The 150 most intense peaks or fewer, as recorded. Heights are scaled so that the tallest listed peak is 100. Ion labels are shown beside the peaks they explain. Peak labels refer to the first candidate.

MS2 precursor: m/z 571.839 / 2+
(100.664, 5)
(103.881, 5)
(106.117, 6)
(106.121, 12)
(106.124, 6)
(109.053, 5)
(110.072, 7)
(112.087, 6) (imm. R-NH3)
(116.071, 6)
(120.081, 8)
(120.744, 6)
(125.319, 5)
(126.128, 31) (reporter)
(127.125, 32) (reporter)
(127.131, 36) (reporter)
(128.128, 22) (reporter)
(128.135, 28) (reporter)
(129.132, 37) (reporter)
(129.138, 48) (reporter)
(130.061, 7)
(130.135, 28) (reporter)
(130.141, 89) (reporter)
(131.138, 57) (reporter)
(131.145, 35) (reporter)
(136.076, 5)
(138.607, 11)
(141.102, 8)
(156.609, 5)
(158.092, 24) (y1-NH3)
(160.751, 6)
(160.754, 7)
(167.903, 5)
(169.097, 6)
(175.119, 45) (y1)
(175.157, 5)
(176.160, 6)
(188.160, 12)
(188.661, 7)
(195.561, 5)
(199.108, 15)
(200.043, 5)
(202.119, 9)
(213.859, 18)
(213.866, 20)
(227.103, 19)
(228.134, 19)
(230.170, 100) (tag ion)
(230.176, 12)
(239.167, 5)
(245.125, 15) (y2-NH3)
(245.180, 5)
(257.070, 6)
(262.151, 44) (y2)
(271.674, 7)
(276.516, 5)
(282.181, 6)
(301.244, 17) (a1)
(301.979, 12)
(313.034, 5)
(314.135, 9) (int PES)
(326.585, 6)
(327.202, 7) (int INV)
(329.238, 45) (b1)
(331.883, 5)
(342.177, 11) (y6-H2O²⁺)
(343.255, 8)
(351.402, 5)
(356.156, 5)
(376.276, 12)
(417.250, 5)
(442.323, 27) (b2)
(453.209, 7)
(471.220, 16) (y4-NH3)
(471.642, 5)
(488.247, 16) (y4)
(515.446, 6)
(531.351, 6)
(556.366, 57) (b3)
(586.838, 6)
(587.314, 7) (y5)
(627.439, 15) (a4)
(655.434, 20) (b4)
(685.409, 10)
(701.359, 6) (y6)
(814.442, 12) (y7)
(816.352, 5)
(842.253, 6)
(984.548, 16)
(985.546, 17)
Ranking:
* [TMT6plex]-VINVPESR (secure, 99%)
Chemical formula: C47[13C]4H88N13[15N]O15
Monoisotopic mass: 1141.6658 Da
Share of listed intensity explained: 67%
Cleavages seen: 6 of 7
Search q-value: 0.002
Protein match: Pre-rRNA-processing protein TSR1 homolog (Tsr1, Q9VP47)
Protein positions: 565-572
Organism: Drosophila melanogaster
Observed mass: 1141.663 Da
Specificity: one end was not made by the enzyme
Stretches of unproven order: P5-E6

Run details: Sample organism: Drosophila melanogaster. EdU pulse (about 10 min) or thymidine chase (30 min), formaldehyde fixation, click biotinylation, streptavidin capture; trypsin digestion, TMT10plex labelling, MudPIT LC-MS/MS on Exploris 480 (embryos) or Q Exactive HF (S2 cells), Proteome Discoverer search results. Sample conditions: material: whole embryos; time: 3-5 h after egg laying (post-MZT); extract: iPOND streptavidin pull-down of EdU-labelled nascent chromatin; multiplexed conditions: EdU pulse and thymidine chase replicates. Enzyme: trypsin. Fragmentation method: HCD.